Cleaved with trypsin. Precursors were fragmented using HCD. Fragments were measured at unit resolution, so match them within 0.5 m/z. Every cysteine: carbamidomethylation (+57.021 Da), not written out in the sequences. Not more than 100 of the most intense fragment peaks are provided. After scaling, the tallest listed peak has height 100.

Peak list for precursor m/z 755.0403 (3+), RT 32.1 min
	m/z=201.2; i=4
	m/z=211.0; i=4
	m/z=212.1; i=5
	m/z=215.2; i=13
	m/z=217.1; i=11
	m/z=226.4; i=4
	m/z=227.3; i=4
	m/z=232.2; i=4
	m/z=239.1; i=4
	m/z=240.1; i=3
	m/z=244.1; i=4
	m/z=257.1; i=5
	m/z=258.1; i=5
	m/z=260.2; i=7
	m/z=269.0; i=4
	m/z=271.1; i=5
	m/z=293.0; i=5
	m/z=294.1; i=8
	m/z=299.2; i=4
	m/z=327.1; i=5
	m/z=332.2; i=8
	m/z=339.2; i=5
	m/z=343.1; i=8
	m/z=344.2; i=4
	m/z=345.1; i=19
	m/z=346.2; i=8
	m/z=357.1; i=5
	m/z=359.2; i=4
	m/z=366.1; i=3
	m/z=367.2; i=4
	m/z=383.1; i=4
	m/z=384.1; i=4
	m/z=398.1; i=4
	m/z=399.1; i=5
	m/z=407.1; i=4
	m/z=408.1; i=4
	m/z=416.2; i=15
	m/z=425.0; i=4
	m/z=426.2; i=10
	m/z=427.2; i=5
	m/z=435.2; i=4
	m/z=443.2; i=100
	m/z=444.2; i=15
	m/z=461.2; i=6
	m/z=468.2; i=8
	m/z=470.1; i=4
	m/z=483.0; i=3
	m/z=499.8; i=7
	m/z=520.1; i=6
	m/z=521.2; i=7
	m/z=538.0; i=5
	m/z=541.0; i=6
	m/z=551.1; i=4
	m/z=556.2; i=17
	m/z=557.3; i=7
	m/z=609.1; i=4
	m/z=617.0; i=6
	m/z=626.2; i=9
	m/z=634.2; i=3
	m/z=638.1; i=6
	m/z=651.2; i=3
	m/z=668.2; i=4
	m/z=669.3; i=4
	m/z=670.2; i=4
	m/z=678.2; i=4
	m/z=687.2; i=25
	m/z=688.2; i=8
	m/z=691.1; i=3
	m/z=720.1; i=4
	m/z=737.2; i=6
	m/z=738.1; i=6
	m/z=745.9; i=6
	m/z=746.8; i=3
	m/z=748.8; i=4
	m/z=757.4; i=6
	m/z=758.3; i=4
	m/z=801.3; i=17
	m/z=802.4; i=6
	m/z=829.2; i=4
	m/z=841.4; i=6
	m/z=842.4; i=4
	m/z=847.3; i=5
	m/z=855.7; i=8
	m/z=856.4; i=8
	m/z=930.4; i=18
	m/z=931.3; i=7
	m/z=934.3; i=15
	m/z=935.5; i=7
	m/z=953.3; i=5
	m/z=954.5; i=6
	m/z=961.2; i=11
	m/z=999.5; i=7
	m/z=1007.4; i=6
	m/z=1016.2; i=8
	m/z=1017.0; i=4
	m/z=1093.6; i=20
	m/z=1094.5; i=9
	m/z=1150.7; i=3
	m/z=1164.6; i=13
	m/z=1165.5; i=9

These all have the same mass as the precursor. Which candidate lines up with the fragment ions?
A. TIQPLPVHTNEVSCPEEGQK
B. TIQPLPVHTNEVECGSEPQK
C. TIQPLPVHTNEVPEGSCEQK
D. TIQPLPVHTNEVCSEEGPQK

Answer: A
Matched b and y fragment ions: 14 for A, 9 for B, 11 for C and 11 for D.

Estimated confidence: confident
Peak identities:
215.2: b2
257.1: y2-H2O
332.2: y3
343.1: b3
443.2: y4-H2O
444.2: y4-H2O isotope
461.2: y4
468.2: y8++
670.2: y6-NH3
687.2: y6
688.2: y6 isotope
847.3: y7
855.7: y15++
934.3: y8
935.5: y8 isotope
961.2: y17++